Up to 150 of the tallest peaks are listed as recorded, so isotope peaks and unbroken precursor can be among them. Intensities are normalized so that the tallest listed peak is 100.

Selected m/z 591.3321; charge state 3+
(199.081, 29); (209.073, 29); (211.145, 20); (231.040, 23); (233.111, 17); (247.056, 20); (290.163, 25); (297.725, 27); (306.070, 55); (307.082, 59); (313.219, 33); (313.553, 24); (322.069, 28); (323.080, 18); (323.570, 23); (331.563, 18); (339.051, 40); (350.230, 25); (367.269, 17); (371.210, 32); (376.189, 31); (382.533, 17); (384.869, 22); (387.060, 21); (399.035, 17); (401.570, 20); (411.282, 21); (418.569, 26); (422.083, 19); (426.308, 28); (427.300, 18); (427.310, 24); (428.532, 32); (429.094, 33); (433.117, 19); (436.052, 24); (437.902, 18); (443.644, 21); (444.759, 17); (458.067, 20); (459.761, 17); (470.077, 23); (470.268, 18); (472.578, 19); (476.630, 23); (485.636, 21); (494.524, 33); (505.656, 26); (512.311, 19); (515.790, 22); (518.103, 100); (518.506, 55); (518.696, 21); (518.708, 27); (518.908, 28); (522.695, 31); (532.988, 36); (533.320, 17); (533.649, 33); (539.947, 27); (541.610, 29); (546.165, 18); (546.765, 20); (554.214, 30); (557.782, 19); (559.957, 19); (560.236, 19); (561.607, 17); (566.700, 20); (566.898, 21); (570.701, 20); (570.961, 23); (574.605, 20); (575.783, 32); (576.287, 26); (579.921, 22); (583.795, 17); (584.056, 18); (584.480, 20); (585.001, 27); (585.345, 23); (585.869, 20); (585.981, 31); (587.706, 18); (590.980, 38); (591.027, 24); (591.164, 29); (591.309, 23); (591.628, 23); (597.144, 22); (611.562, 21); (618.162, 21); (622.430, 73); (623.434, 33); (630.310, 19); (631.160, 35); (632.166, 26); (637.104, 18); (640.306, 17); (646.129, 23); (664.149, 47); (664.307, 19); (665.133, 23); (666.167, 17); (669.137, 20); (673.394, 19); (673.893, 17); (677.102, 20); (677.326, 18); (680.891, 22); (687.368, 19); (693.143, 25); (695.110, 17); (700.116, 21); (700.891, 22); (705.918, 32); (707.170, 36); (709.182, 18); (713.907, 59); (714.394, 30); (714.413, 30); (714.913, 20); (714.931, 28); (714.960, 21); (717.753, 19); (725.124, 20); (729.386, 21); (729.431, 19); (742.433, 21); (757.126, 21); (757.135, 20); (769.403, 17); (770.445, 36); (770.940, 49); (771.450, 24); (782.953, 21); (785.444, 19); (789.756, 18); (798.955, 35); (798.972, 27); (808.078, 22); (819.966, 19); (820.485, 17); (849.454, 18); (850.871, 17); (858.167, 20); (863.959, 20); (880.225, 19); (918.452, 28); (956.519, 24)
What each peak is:
m/z 233.111: y2+
m/z 575.783: y10++
m/z 313.219: b3+
m/z 426.308: b4+
m/z 622.430: b6+
m/z 713.907: b13++
m/z 770.445: b14++
m/z 819.966: b15++
m/z 785.444: y14-H2O++
m/z 576.287: y10++ isotope
m/z 623.434: b6+ isotope
m/z 714.413: b13++ isotope
m/z 714.913: b13++ 2nd isotope
m/z 770.940: b14++ isotope
Possible sequences:
* ALKIPVPEDKYTALVD | 90%
Mods: none | Chemical formula: C82H134N18O25 | Precursor error: -1.3 ppm | Share of listed intensity explained: 13% | Backbone bonds with an ion: 6 of 15 | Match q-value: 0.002 | Observed mass: 1770.974 Da

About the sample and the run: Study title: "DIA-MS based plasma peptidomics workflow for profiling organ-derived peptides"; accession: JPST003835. This one is from Mus musculus. Endogenous peptide extraction from mouse plasma (6 µL equivalent) and organs (400 µg equivalent); timsTOF HT LC-MS with DDA and DIA acquisition; some liver DDA runs compare precursor charge ranges 1-5 and 2-5. Recorded for this sample: material: kidney; extract: endogenous peptide extract. A protease was not used on the sample before the peptides were measured. Measured on timsTOF HT.